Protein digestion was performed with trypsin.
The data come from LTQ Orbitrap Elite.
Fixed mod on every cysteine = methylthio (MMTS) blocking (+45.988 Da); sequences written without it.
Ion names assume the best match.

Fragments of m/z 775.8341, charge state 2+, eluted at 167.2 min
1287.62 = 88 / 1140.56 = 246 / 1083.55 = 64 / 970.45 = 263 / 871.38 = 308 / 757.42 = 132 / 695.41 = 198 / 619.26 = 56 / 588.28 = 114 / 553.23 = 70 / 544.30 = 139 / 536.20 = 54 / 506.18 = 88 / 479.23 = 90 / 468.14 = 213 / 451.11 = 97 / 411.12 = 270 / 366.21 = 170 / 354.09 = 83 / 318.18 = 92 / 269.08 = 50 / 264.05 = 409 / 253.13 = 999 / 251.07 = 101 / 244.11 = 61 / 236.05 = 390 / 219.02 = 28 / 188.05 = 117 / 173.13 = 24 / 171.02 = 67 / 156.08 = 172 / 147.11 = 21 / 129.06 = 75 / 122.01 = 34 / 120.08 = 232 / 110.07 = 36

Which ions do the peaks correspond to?
156.08 is y_1, 253.13 is y_2, 366.21 is y_3, 871.38 is y_7, 970.45 is y_8, 1140.56 is y_10, 1287.62 is y_11, 264.05 is b_2, 411.12 is b_3, 468.14 is b_4, 451.11 is b_4-NH3, 236.05 is a_2, 318.18 is FGL internal, 354.09 is CFG internal, 110.07 is H immonium, 120.08 is F immonium

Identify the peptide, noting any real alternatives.
NCFGLVNECLLPH
Estimated confidence: 0.99